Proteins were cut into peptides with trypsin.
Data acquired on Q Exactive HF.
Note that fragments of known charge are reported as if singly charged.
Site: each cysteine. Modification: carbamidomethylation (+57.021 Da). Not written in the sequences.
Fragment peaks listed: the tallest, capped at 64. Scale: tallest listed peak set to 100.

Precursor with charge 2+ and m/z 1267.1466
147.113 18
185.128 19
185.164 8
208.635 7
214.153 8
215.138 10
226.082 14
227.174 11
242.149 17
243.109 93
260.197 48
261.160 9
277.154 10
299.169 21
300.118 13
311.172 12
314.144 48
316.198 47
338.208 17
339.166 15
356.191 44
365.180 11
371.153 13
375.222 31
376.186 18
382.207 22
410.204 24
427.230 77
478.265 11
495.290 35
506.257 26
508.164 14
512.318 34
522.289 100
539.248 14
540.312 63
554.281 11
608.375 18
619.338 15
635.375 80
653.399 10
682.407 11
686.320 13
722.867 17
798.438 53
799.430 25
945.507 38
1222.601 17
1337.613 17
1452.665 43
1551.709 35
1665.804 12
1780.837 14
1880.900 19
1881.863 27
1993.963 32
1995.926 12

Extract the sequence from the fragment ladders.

The precursor at m/z 1267.1466, charge 2+, has a neutral mass of 2532.279 Da.

From the C-terminus, the y series, with water plus one proton (19.018) as its origin:
y1 147.113: +128.095 = K
y2 260.197: +113.084 = L/I
y3 375.222: +115.025 = D
y4 522.289: +147.067 = F
y5 635.375: +113.086 = L/I
y6 798.438: +163.063 = Y
y7 945.507: +147.069 = F
y9 1222.601: +277.094 = perhaps N + Y (order unknown)
y11 1452.665: +230.064 = maybe D + D
y 1880.900: +428.235 = residues not identified by this step
MH+ minus the last y ion: 652.39 = residues not identified by this step

b series, N-terminal residue first, counted from a proton (1.007):
b2 185.128: +184.121 = perhaps A + L/I (order unknown)
b3 299.169: +114.041 = N
b4 427.230: +128.061 = Q
b5 540.312: +113.082 = L/I
b6 653.399: +113.087 = L/I

Together the steps give (184.121 Da)NQLL(428.235 Da)(230.064 Da)(277.094 Da)FYLFDLK, with each open stretch written as its mass. I and L are not distinguished.

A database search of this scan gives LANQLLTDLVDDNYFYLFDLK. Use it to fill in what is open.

LA weighs 184.121, for the gap of 184.121.
TDLV weighs 428.227, for the gap of 428.235.
DD weighs 230.054, for the gap of 230.064.
NY weighs 277.106, for the gap of 277.094.
Total: 2532.279 Da calculated, 2532.279 Da from the precursor.

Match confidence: near certain, 99%
Identified fragments: [(147.11, "y1"), (185.13, "b2"), (214.15, "QL-CO internal"), (215.14, "LT internal"), (227.17, "LL internal"), (242.15, "QL internal"), (243.11, "NQ internal"), (260.20, "y2"), (261.16, "LF internal"), (277.15, "YL internal"), (299.17, "b3"), (314.14, "ANQ internal"), (356.19, "NQL internal"), (375.22, "y3"), (376.19, "LFD internal"), (410.20, "b4-NH3"), (427.23, "b4"), (508.16, "DDNY internal"), (512.32, "a5"), (522.29, "y4"), (539.25, "YLFD internal"), (540.31, "b5"), (635.38, "y5"), (653.40, "b6"), (798.44, "y6"), (945.51, "y7"), (1222.60, "y9"), (1452.67, "y11"), (1551.71, "y12"), (1880.90, "y15"), (1881.86, "b16-NH3"), (1993.96, "y16")]